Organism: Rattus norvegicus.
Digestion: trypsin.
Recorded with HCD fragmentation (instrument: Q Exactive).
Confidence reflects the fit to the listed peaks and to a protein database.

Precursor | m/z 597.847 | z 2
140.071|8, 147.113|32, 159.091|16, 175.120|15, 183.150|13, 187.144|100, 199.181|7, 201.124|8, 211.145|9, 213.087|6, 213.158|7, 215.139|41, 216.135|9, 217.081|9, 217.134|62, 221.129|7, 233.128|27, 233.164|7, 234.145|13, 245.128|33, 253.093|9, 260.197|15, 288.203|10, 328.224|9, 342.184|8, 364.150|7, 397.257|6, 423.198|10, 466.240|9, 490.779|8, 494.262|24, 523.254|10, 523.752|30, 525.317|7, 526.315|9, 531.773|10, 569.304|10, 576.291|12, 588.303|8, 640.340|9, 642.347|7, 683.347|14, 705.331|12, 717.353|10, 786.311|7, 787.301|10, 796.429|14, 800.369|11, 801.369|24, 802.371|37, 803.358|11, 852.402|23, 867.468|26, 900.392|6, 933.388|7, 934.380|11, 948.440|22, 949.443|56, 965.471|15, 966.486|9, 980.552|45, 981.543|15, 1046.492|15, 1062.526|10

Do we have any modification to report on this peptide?
Nope.

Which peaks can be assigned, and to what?
147.113: y1 +K, 569.304: y5, 683.347: y6 +N, 796.429: y7 +L, 867.468: y8 +A, 980.552: y9 +L, 490.779: y9(2+), 215.139: b2 +TI, 328.224: b3 +L, 187.144: a2, 423.198: HGLD internal

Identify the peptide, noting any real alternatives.
TILALNHGLDK (99%)

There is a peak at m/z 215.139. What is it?
The ion at m/z 215.139 is b2, corresponding to the first 2 residues (TI), charge 1+.

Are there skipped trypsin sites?
No missed cleavages.

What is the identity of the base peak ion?
The ion a2 accounts for m/z 187.144: the first 2 residues (TI), charge 1+, minus CO.